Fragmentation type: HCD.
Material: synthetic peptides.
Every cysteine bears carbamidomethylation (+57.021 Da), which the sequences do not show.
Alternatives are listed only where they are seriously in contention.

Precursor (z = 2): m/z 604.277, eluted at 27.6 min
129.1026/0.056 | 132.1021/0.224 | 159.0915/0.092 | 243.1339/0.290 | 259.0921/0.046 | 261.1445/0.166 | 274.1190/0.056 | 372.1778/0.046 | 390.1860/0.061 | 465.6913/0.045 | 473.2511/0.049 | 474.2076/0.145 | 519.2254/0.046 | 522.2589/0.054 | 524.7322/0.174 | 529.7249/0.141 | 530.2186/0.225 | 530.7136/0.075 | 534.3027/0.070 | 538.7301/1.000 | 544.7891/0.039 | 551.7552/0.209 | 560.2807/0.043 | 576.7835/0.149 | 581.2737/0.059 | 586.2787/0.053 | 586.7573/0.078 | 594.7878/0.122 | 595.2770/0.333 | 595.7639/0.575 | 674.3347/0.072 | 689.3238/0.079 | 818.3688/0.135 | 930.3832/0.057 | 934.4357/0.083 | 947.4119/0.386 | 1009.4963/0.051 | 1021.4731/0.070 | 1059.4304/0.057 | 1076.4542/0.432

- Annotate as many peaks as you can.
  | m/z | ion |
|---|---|
| 132.10 | y1 |
| 159.09 | imm. W |
| 243.13 | y2-H2O |
| 259.09 | int(EE) |
| 261.14 | y2 |
| 274.12 | b2 |
| 372.18 | y3-H2O |
| 390.19 | y3 |
| 465.69 | b8-NH3^2+ |
| 473.25 | b4 |
| 474.21 | b8^2+ |
| 519.23 | y4 |
| 529.72 | b9-H2O^2+ |
| 530.22 | b9-NH3^2+ |
| 538.73 | b9^2+ |
| 560.28 | b5 |
| 595.28 | prec-H2O^2+ |
| 595.76 | prec-NH3^2+ |
| 689.32 | b6 |
| 818.37 | b7 |
| 930.38 | b8-NH3 |
| 934.44 | y8 |
| 947.41 | b8 |
| 1021.47 | y9 |
| 1059.43 | b9-NH3 |
| 1076.45 | b9 |

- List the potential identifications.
  WSKASEEEEI
ID confidence: 99%

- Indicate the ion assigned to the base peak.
  At m/z 538.7301: b9^2+, corresponding to the first 9 residues (WSKASEEEE), charge 2+.